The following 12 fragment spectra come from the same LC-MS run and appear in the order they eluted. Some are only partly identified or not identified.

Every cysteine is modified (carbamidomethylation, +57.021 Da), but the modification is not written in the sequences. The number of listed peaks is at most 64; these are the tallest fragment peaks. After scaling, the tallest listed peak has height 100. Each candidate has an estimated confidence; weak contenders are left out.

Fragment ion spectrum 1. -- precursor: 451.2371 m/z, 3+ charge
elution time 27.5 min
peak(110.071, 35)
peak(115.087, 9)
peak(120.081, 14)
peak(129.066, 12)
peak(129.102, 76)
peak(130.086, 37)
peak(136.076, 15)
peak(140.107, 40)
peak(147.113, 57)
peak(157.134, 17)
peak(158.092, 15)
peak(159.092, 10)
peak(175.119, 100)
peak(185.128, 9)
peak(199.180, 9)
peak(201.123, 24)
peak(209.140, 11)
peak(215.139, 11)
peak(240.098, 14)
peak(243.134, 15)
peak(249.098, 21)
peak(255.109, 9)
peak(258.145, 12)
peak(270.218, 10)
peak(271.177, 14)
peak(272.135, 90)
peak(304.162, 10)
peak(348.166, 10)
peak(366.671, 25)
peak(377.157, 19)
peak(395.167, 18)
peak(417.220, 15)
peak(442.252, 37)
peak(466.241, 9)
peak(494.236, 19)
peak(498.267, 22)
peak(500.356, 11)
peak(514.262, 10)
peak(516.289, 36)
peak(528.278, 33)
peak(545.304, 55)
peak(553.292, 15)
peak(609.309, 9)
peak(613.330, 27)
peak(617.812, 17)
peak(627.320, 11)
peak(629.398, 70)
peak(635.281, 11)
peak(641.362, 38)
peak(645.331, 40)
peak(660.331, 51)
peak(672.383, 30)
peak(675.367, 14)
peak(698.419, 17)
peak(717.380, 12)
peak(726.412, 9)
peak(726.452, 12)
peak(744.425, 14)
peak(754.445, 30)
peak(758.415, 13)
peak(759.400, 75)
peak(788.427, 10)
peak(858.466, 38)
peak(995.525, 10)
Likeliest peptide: VEQHVVDGK[Propionyl]ER (confidence 90%)
Molecular formula: C57H94N18O20 | Intensity explained: 36% | Organism: Homo sapiens
Fragment matches:
imm. H 110.071
y1-NH3+ 158.092
y1+ 175.119
a2+ 201.123
y2+ 304.162
int. EQH-H2O 377.157
int. EQH 395.167
a4+ 466.241
b4+ 494.236
y8++ 498.267
y4-NH3+ 528.278
y4+ 545.304
y9-H2O++ 553.292
y10-H2O++ 617.812
y5+ 660.331
y6+ 759.400
y7+ 858.466
y8+ 995.525

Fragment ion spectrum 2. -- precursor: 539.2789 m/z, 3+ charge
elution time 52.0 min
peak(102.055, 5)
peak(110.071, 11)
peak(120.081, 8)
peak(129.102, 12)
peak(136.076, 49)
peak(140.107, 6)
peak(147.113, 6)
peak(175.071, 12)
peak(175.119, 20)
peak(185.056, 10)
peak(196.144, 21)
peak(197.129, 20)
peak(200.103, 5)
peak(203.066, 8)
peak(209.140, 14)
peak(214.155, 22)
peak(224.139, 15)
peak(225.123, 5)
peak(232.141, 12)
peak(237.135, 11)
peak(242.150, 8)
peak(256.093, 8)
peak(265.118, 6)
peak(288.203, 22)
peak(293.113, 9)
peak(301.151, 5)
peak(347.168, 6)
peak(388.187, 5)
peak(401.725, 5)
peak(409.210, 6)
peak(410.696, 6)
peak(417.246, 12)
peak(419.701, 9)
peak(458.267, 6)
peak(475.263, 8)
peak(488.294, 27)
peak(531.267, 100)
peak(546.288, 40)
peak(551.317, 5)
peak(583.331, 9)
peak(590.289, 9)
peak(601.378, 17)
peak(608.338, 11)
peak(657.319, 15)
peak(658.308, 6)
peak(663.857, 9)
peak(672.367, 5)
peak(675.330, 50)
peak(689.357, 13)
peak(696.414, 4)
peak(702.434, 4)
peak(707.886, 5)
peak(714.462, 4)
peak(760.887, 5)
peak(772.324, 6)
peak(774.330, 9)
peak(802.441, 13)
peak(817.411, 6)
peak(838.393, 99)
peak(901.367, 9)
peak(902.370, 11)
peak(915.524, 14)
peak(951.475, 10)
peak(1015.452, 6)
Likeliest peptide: DPTSLEEEIK[Propionyl]EIR at M+1 (confidence 40%)
Fragment matches:
imm. E 102.055
y1+ 175.119
y2+ 288.203
y3+ 417.246
y4+ 601.378
y5+ 714.462
b7+ 772.324
b8+ 901.367
b8+ isotope 902.370

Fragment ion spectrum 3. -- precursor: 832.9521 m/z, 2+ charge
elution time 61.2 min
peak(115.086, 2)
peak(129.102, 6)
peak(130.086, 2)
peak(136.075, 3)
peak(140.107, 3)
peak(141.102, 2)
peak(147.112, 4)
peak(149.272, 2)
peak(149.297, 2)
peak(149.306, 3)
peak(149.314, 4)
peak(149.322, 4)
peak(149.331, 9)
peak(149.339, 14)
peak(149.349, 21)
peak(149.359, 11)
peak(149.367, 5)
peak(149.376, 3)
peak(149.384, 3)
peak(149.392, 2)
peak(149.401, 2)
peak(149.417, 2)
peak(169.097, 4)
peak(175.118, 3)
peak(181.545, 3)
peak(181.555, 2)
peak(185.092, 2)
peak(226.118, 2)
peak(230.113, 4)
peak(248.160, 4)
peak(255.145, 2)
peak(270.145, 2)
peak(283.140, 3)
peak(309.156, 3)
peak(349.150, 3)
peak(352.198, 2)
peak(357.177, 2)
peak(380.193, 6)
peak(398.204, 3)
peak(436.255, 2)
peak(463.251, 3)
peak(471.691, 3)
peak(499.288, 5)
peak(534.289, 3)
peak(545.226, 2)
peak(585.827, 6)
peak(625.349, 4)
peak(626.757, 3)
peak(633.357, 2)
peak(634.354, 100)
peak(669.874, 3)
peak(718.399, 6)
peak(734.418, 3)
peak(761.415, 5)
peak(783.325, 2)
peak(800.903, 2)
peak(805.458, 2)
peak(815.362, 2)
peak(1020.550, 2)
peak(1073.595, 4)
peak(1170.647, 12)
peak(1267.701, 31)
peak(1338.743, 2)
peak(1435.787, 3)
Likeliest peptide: GATPAPPGK[Propionyl]AGAVASQTK (confidence 90%)
Molecular formula: C72H121N21O24 | Intensity explained: 61% | Organism: Homo sapiens
Fragment matches:
y1-H2O+ 129.102
y1-NH3+ 130.086
int. PA-CO 141.102
y1+ 147.112
int. PA 169.097
b3+ 230.113
y2+ 248.160
int. ATP 270.145
b4-H2O+ 309.156
b5-H2O+ 380.193
b5+ 398.204
int. PPGK[Propionyl] 436.255
y4+ 463.251
y5+ 534.289
y12++ 585.827
y13-H2O++ 625.349
y6+ 633.357
y13++ 634.354
y14++ 669.874
y15++ 718.399
y8+ 761.415
y11+ 1073.595
y12+ 1170.647
y13+ 1267.701
y14+ 1338.743
y15+ 1435.787

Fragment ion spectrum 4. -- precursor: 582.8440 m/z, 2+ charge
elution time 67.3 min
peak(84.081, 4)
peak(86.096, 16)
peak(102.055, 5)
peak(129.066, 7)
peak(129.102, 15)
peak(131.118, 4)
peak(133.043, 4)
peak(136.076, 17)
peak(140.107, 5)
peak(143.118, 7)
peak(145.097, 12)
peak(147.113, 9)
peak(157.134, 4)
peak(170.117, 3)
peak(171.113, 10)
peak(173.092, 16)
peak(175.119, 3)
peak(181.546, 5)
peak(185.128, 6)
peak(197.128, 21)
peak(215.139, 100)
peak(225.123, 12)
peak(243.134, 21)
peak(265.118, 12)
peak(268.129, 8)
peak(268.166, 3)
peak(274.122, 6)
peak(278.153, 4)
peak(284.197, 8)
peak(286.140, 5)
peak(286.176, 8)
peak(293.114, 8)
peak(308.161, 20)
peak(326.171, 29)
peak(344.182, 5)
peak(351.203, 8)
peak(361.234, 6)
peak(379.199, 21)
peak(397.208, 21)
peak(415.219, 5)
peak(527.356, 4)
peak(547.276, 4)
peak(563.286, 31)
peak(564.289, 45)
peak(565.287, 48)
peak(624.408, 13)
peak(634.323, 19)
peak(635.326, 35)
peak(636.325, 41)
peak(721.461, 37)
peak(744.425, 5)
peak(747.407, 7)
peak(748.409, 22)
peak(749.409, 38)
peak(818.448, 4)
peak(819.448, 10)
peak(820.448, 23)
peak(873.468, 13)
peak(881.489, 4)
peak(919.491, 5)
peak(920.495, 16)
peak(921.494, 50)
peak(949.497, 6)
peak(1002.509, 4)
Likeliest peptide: AVLCPPPVK[Propionyl]K (confidence 40%)
Fragment matches:
imm. K-NH3 84.081
imm. L/I 86.096
y1-H2O+ 129.102
imm. C(cam) 133.043
a2+ 143.118
y1+ 147.113
b2+ 171.113
b3+ 284.197
y6++ 361.234
y4+ 527.356
y5+ 624.408
y6+ 721.461
y7+ 881.489

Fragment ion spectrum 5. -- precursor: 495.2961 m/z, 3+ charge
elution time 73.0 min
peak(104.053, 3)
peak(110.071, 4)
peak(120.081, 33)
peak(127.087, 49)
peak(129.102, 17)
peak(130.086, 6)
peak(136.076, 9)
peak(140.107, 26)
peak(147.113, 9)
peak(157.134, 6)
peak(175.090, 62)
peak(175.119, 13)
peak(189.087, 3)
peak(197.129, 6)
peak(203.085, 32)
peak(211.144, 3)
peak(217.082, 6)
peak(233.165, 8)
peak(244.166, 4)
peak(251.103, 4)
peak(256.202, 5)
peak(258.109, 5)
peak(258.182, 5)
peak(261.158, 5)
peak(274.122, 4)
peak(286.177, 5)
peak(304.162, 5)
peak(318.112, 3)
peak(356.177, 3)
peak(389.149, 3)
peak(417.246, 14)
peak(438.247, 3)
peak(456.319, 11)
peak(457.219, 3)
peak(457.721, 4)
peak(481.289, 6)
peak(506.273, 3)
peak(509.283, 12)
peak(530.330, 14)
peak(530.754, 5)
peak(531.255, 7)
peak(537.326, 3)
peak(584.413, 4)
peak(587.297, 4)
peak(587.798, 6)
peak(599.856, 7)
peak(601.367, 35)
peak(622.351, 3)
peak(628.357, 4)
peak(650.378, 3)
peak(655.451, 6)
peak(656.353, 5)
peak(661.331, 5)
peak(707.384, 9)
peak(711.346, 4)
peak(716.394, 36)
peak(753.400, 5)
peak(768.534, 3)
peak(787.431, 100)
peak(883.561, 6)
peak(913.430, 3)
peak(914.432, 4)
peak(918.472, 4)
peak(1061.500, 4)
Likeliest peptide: K[Propionyl]TSEVDLAKPLVK (confidence 40%)
Fragment matches:
y1-H2O+ 129.102
y1-NH3+ 130.086
y1+ 147.113
a1+ 157.134
a2+ 258.182
b2+ 286.177
y4+ 456.319
b9-NH3++ 506.273
y5+ 584.413
y11++ 599.856
y12++ 650.378
y6+ 655.451
y7+ 768.534
y8+ 883.561

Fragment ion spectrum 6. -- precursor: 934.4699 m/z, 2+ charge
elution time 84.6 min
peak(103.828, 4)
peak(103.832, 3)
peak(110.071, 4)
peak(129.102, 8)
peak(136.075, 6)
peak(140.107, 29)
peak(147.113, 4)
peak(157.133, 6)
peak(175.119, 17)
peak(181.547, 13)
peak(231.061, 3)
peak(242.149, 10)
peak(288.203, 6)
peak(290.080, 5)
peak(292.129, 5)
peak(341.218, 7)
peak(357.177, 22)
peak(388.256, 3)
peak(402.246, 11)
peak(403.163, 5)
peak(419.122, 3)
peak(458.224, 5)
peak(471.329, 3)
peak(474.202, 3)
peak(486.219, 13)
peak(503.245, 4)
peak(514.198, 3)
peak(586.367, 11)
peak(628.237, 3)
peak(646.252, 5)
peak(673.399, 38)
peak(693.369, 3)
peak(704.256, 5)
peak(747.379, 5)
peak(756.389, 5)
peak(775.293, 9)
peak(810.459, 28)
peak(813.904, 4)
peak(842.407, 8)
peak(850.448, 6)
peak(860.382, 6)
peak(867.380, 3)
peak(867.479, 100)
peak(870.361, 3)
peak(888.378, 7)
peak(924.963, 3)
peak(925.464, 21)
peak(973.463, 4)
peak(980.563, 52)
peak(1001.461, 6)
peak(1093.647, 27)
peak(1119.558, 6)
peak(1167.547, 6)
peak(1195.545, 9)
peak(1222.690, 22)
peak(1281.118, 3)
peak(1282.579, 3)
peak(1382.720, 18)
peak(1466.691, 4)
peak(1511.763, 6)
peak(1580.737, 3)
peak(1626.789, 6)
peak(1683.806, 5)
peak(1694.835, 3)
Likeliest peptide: K[Propionyl]GDECELLGHSK[Propionyl]NIR (confidence 55%); [Propionyl]-KGDECELLGHSK[Propionyl]NIR (confidence 35%)
The doubt is over which residue is modified.
Organism: Homo sapiens
Fragment matches under the best match:
imm. H 110.071
a1+ 157.133
y1+ 175.119
b2+ 242.149
y2+ 288.203
int. EC 290.080
b3+ 357.177
y3+ 402.246
int. CEL 403.163
int. ECE 419.122
a4+ 458.224
b4+ 486.219
y4+ 586.367
b5-H2O+ 628.237
b5+ 646.252
y5+ 673.399
y12-H2O++ 747.379
y12++ 756.389
b6+ 775.293
y6+ 810.459
y13++ 813.904
y14++ 842.407
y7-NH3+ 850.448
a7+ 860.382
y7+ 867.479
b7-H2O+ 870.361
b7+ 888.378
p-H2O++ 925.464
a8+ 973.463
y8+ 980.563
b8+ 1001.461
y9+ 1093.647
a10+ 1167.547
b10+ 1195.545
y10+ 1222.690
b11+ 1282.579
y11+ 1382.720
b12+ 1466.691
y12+ 1511.763
b13+ 1580.737
y13+ 1626.789
y14+ 1683.806

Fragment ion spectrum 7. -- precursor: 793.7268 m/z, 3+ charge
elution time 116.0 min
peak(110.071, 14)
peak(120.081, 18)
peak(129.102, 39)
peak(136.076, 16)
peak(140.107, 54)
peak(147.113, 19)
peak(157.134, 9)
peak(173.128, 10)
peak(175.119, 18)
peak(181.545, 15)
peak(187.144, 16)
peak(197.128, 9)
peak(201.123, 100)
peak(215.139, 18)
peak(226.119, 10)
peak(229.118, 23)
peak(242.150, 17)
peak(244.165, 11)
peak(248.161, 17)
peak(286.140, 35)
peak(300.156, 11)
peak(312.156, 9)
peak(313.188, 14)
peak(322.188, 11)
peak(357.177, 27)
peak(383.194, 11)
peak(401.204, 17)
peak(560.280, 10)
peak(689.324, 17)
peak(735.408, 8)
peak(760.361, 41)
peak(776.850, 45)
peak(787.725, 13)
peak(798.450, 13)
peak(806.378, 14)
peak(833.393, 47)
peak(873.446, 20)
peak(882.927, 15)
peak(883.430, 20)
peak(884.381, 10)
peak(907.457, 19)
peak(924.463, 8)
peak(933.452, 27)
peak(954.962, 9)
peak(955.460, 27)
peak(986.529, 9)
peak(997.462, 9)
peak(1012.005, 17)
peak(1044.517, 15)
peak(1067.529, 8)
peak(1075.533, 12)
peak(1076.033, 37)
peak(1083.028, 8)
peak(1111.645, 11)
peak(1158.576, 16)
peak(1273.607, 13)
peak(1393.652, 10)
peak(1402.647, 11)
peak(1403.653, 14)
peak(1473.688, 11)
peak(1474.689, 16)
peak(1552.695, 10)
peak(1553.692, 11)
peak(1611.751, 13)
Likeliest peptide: LTDK[Propionyl]TVIGCSGFHGDCLTLTK (confidence 90%)
Molecular formula: C102H167N27O34S2 | Intensity explained: 36% | Organism: Homo sapiens
Fragment matches:
imm. H 110.071
imm. F 120.081
y1-H2O+ 129.102
y1+ 147.113
a2+ 187.144
b2-H2O+ 197.128
b2+ 215.139
y2+ 248.161
b3-H2O+ 312.156
int. TDK[Propionyl]-H2O 383.194
int. TDK[Propionyl] 401.204
y6+ 735.408
y14++ 776.850
p-H2O+++ 787.725
y15++ 833.393
y16++ 882.927
y16++ isotope 883.430
y8+ 907.457
y17++ 933.452
y9+ 1044.517
y19++ 1083.028
y14+ 1552.695
y14+ isotope 1553.692

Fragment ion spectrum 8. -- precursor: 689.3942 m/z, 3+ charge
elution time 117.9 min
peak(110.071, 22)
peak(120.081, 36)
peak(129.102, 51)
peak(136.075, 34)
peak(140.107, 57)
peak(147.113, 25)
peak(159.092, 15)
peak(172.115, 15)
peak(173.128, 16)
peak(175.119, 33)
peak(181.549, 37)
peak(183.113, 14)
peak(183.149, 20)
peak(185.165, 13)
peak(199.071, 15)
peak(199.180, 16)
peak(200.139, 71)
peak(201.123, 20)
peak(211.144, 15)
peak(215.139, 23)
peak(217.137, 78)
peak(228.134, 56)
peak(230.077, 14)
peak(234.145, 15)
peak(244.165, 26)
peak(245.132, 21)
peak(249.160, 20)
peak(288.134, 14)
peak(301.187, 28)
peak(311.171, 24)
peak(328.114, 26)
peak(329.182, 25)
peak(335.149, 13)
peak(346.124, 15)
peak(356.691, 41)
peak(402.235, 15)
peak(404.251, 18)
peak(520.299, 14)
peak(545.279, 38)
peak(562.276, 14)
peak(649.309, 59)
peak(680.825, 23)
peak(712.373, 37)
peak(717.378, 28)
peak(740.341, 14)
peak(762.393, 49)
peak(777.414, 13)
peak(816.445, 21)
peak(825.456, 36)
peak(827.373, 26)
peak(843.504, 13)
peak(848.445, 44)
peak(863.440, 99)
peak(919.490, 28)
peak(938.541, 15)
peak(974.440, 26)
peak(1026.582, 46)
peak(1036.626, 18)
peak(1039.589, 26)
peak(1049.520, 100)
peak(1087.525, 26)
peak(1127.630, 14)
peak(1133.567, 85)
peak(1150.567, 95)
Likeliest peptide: RENQK[Propionyl]ILTPLVSLDTPGK at M+1 (confidence 90%)
Molecular formula: C91H157N25O29 | Intensity explained: 20% | Organism: Homo sapiens
Fragment matches:
y1-H2O+ 129.102
y1+ 147.113
y3+ 301.187
b5++ 356.691
y4+ 402.235
b8++ 520.299
b5+ 712.373
y7+ 717.378
y8+ 816.445
b6+ 825.456
b7+ 938.541
y10+ 1026.582
b8+ 1039.589
y11+ 1127.630

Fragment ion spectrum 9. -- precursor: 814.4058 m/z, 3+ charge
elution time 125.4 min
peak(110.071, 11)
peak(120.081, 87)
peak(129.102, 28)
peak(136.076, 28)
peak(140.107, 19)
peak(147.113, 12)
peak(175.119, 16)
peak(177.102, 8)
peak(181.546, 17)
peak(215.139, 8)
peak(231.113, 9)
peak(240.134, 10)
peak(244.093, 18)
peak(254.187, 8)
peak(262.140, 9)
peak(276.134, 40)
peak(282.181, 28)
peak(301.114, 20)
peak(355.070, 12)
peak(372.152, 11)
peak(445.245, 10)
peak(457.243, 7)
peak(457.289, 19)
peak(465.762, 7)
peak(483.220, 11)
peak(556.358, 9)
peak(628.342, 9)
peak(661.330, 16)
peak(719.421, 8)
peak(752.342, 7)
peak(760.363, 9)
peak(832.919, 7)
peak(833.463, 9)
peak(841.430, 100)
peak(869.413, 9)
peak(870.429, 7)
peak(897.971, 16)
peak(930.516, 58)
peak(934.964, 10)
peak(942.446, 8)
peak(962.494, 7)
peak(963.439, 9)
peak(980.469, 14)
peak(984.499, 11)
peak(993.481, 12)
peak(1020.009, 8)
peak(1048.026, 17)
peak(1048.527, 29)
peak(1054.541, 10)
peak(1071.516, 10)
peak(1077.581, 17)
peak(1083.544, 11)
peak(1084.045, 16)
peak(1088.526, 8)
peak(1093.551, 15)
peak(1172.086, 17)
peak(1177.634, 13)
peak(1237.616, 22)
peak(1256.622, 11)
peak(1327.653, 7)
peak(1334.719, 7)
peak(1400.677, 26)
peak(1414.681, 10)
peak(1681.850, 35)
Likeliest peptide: AGFAGDQIPK[Propionyl]YCFPNYVGRPK (confidence 85%)
Molecular formula: C113H165N29O30S | Intensity explained: 67%
Fragment matches:
imm. F 120.081
y1-H2O+ 129.102
imm. Y 136.076
y1+ 147.113
int. DQ 244.093
int. PK[Propionyl]-CO 254.187
b3+ 276.134
int. PK[Propionyl] 282.181
int. GDQ 301.114
int. AGDQ 372.152
int. PK[Propionyl]Y 445.245
y8-NH3++ 457.243
y4+ 457.289
y8++ 465.762
y5+ 556.358
y6+ 719.421
int. PK[Propionyl]YCF 752.342
b8+ 760.363
y13-NH3++ 832.919
y7+ 833.463
y13++ 841.430
y14++ 897.971
y8+ 930.516
y17++ 1048.026
y17++ isotope 1048.527
y9+ 1077.581
y18++ 1083.544
y18++ isotope 1084.045
y10+ 1237.616
y11+ 1400.677
y13+ 1681.850

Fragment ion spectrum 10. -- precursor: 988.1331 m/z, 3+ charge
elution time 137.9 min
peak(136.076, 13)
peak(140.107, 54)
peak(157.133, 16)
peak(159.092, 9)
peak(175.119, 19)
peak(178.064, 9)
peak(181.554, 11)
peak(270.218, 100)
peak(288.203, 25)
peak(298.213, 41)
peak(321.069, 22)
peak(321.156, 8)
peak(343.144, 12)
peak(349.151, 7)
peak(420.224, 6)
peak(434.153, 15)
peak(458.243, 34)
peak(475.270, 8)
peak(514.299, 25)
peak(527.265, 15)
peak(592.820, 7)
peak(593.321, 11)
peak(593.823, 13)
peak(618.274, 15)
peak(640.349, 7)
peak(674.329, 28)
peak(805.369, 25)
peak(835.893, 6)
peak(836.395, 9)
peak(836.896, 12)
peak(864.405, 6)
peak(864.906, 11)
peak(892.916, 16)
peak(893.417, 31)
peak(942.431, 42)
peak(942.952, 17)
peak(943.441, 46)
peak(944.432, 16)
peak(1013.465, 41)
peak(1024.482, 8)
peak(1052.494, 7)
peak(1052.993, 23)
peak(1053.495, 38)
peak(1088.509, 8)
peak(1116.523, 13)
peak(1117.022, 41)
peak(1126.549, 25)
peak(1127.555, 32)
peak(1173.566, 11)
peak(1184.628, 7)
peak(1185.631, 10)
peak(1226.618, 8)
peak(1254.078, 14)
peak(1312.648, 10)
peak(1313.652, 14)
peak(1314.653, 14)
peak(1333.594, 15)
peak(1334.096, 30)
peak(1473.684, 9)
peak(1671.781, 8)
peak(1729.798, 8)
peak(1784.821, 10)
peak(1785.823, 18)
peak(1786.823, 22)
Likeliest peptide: K[Propionyl]ICCIGAGYVGGPTCSVIAHMCPEIR (confidence 90%)
Molecular formula: C125H204N36O37S5 | Intensity explained: 64% | Organism: Homo sapiens
Fragment matches:
imm. Y 136.076
a1+ 157.133
y1+ 175.119
a2+ 270.218
y2+ 288.203
b2+ 298.213
int. CC 321.069
int. GAGY 349.151
int. ICC 434.153
b3+ 458.243
y4+ 514.299
b4+ 618.274
y5+ 674.329
y6+ 805.369
y14++ 835.893
y14++ isotope 836.395
y14++ 2nd isotope 836.896
y15++ 864.405
y15++ isotope 864.906
y16++ 892.916
y16++ isotope 893.417
y7+ 942.431
y7+ isotope 943.441
y8+ 1013.465
y19++ 1052.494
y21++ 1116.523
y9+ 1126.549
y9+ isotope 1127.555
y11+ 1312.648
y11+ isotope 1313.652
y11+ 2nd isotope 1314.653
b14-NH3+ 1473.684
y16+ 1784.821
y16+ isotope 1785.823
y16+ 2nd isotope 1786.823

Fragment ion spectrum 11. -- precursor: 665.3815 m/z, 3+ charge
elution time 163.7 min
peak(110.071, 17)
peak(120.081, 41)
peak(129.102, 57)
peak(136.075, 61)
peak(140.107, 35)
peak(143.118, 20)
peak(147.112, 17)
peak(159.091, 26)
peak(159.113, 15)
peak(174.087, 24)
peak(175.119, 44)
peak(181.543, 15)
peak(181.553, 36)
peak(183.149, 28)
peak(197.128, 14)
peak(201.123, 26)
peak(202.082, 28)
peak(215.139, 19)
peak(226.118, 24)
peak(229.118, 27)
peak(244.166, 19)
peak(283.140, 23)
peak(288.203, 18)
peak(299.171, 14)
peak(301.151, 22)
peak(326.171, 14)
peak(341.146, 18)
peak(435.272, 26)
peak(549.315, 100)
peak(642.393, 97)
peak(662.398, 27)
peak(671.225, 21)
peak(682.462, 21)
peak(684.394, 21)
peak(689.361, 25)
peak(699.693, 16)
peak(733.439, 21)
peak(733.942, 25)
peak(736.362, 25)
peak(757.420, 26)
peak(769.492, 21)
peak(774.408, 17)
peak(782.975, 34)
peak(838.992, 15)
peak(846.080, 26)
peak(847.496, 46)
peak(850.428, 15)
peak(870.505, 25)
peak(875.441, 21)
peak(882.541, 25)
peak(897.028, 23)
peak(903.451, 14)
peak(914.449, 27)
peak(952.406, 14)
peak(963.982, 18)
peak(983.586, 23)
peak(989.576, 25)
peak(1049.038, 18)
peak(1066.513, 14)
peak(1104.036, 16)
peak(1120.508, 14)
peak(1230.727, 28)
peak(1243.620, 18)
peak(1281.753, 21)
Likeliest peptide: NSVEVALNK[Propionyl]LLDPIREK (confidence 85%)
Molecular formula: C88H152N24O28 | Intensity explained: 32% | Organism: Homo sapiens
Fragment matches:
y1-H2O+ 129.102
y1+ 147.112
a2+ 174.087
b2+ 202.082
b3-H2O+ 283.140
int. ALN 299.171
b3+ 301.151
int. LDP 326.171
y5+ 642.393
y12++ 733.439
y12++ isotope 733.942
y6+ 757.420
y13++ 782.975
y14++ 847.496
y7+ 870.505
y15++ 897.028
y8+ 983.586
y10+ 1281.753

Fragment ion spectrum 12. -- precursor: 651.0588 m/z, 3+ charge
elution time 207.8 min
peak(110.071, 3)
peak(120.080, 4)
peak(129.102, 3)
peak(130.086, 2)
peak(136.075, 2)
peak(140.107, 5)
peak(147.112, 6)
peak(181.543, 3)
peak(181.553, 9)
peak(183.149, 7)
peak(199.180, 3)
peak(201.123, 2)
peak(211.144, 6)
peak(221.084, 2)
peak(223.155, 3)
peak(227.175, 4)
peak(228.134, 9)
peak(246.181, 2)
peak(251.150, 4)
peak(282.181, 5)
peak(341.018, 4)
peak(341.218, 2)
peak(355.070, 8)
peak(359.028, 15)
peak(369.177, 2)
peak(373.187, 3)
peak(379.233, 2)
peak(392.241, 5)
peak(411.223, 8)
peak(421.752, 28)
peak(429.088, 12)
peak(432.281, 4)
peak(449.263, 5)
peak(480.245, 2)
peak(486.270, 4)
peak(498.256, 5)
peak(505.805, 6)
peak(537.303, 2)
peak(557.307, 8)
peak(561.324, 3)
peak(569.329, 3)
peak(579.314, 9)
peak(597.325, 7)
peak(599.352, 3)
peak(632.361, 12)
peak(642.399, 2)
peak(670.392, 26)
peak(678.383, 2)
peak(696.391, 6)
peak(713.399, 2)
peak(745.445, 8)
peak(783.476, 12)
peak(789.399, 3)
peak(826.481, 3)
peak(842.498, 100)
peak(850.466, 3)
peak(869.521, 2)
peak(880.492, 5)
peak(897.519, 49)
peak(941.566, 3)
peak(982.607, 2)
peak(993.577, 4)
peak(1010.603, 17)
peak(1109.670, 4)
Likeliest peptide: K[Propionyl]PFGAILNLVPLAESVVK (confidence 50%); [Propionyl]-KPFGAILNLVPLAESVVK (confidence 25%)
The doubt is over which residue is modified.
Fragment matches under the best match:
imm. F 120.080
y1-H2O+ 129.102
y1-NH3+ 130.086
y1+ 147.112
int. PL-CO 183.149
int. IL-CO 199.180
int. PL 211.144
int. IL 227.175
int. LN 228.134
y2+ 246.181
b2+ 282.181
int. ILN 341.218
int. PFGA 373.187
b7++ 392.241
int. PLAE 411.223
y8++ 421.752
y4+ 432.281
b8++ 449.263
b4+ 486.270
int. PLAES 498.256
b9++ 505.805
b5+ 557.307
y5+ 561.324
int. PLAESV 597.325
int. PFGAIL 599.352
y6+ 632.361
a6+ 642.399
b6+ 670.392
y7+ 745.445
b7+ 783.476
y8+ 842.498
a8+ 869.521
b8-NH3+ 880.492
b8+ 897.519
y9+ 941.566
a9+ 982.607
b9-NH3+ 993.577
b9+ 1010.603
b10+ 1109.670

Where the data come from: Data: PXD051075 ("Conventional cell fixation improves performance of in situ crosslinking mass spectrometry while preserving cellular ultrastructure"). Species in the dataset: Escherichia coli and Homo sapiens. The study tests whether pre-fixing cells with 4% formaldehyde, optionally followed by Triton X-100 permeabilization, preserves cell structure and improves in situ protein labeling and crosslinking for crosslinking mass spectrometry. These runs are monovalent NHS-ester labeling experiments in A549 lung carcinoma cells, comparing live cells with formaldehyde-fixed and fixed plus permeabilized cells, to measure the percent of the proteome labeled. Sample details: strain: A549; material: cells; treatment: no fixation; dose: 1 mM labeling reagent; time: 30 min labeling; medium: Ham's F-12K with 10% FBS. enzyme=trypsin. For these measurements the instrument was Orbitrap Eclipse and fragmentation was done by HCD.